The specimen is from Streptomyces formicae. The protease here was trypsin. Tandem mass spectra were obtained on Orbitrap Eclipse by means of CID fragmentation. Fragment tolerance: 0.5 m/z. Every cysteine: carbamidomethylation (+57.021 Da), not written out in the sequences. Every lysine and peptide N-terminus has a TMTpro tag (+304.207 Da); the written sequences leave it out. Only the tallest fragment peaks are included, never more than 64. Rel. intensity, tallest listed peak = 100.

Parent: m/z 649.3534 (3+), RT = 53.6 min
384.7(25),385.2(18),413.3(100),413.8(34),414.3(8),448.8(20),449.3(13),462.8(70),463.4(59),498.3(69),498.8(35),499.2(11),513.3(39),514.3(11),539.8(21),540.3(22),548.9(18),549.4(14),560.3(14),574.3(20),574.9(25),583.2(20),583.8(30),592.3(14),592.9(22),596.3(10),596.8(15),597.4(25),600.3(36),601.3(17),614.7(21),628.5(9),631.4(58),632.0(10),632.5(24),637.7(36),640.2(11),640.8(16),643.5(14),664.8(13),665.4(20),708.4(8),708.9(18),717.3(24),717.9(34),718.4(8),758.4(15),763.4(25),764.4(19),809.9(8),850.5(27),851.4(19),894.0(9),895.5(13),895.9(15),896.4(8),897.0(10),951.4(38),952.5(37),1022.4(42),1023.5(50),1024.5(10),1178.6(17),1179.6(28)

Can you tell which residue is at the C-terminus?
It is arginine (R).

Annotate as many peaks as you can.
513.3 -> y5; 600.3 -> y6; 763.4 -> y7; 850.5 -> y8; 951.4 -> y9; 1022.4 -> y10; 1178.6 -> y12; 560.3 -> b3; 631.4 -> b4; 413.3 -> b6²⁺; 462.8 -> b7²⁺; 498.3 -> b8²⁺; 548.9 -> b9²⁺; 592.3 -> b10²⁺; 717.3 -> b12²⁺; 539.8 -> b9-H2O²⁺; 708.4 -> b12-H2O²⁺; 643.5 -> precursor-H2O³⁺; 514.3 -> y5+i; 601.3 -> y6+i; 851.4 -> y8+i

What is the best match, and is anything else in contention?
LAAAHGVATSYSPSPGR, very strong, 99%

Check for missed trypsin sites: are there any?
Missed cleavages: none.

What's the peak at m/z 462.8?
The peak at m/z 462.8 is assigned to b7²⁺, which represents the first 7 residues (LAAAHGV), charge 2+.

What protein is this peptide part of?
4-alpha-glucanotransferase (KY5_2788c, A0A291Q8G0), residues 6 to 22.

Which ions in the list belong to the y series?
y5, y6, y7, y8, y9, y10 and y12.